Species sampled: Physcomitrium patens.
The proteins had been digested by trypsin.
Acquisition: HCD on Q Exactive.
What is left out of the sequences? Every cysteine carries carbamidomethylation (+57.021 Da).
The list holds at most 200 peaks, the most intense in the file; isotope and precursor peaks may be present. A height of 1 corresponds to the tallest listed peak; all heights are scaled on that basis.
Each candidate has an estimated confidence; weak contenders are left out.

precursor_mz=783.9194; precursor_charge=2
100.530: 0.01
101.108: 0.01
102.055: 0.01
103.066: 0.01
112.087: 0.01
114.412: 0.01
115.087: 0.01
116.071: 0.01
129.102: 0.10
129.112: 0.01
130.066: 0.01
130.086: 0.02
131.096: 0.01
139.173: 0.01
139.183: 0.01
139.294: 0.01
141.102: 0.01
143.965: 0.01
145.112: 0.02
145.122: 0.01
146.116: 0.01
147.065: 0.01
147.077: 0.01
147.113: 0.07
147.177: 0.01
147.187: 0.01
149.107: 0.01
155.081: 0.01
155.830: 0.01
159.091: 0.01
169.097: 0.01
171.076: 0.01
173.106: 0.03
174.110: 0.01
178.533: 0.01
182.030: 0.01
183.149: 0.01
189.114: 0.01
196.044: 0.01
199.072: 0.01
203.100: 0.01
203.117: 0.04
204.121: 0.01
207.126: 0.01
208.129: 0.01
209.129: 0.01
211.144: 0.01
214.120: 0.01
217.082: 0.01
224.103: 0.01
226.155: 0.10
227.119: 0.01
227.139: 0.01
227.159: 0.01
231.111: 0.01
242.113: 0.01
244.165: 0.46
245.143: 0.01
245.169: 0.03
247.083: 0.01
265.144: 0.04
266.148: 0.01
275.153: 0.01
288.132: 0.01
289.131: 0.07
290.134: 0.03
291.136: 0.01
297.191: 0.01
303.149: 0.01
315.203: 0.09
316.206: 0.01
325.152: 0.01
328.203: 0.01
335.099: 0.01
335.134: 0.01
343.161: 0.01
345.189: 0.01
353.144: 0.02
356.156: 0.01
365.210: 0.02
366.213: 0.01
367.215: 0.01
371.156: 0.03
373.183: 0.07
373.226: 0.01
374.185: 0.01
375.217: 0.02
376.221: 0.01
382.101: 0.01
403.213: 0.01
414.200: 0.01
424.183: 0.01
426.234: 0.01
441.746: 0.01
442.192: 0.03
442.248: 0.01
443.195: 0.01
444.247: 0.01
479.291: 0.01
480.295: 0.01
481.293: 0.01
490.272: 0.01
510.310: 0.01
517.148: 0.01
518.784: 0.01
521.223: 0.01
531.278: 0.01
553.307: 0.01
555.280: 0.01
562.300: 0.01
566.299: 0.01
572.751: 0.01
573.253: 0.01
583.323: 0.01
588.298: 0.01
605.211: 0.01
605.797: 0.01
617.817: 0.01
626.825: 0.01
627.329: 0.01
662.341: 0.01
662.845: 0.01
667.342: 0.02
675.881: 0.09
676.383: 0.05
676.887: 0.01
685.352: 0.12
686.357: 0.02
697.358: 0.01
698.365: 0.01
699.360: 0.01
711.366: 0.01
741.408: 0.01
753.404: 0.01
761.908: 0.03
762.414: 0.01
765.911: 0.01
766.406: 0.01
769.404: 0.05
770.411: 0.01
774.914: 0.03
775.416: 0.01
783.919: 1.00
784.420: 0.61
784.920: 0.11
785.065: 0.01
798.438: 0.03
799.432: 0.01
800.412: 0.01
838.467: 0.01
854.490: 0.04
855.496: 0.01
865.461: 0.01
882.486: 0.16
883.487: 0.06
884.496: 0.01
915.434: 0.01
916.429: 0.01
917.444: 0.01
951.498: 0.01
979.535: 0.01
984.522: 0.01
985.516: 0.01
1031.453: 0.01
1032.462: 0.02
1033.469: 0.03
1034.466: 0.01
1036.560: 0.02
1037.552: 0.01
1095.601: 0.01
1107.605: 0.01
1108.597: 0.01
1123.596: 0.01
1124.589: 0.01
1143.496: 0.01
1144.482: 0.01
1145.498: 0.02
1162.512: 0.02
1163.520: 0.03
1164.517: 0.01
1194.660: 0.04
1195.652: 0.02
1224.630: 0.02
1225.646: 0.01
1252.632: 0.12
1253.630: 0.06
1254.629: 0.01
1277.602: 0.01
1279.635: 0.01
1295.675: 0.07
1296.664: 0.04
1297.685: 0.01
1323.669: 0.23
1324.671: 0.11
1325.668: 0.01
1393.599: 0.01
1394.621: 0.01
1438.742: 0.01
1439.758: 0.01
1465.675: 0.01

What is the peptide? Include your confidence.
TDRPLWLPGSEAPK
Probability correct: 99%

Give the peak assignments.
101.108	K immonium
102.055	E immonium
112.087	R-NH3 immonium
129.102	y1-H2O
129.112	R immonium
130.086	y1-NH3
141.102	AP-CO internal
147.113	y1
155.081	PG internal
159.091	W immonium
169.097	AP internal
183.149	PL-CO internal
199.072	b2-H2O
211.144	PL internal
217.082	b2
224.103	PGS-H2O internal
226.155	y2-H2O
227.139	y2-NH3
227.159	y2-H2O isotope
242.113	PGS internal
244.165	y2
245.169	y2 isotope
297.191	y3-H2O
315.203	y3
316.206	y3 isotope
345.189	a3
356.156	b3-NH3
371.156	PGSE internal
373.183	b3
374.185	b3 isotope
426.234	y4-H2O
441.746	b7++
442.192	PGSEA internal
442.248	b7++ isotope
443.195	PGSEA internal isotope
444.247	y4
490.272	b8++
510.310	PLWL internal
518.784	b9++
531.278	y5
562.300	b10++
566.299	b5-NH3
583.323	b5
588.298	y6
617.817	b11-H2O++
626.825	b11++
627.329	b11++ isotope
662.341	b12++
662.845	b12++ isotope
667.342	y7-H2O
675.881	y12++
676.383	y12++ isotope
676.887	y12++ 2nd isotope
685.352	y7
686.357	y7 isotope
741.408	a6
769.404	b6
770.411	b6 isotope
774.914	precursor-H2O++
775.416	precursor-H2O++ isotope
783.919	precursor++
784.420	precursor++ isotope
784.920	precursor++ 2nd isotope
798.438	y8
854.490	a7
855.496	a7 isotope
865.461	b7-NH3
882.486	b7
883.487	b7 isotope
884.496	b7 2nd isotope
979.535	b8
984.522	y9
1036.560	b9
1095.601	a10
1123.596	b10
1194.660	y11
1252.632	b11
1253.630	b11 isotope
1254.629	b11 2nd isotope
1295.675	a12
1323.669	b12
1324.671	b12 isotope
1325.668	b12 2nd isotope

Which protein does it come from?
Chlorophyll a-b binding protein, chloroplastic (LOC112287541, A0A2K1K0D5), residues 63 to 76 (shared; other genes: 2).

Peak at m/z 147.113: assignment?
m/z 147.113 is y1: the last residue (K), charge 1+.

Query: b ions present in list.
b2, b3, b5, b6, b7, b8, b9, b10, b11 and b12.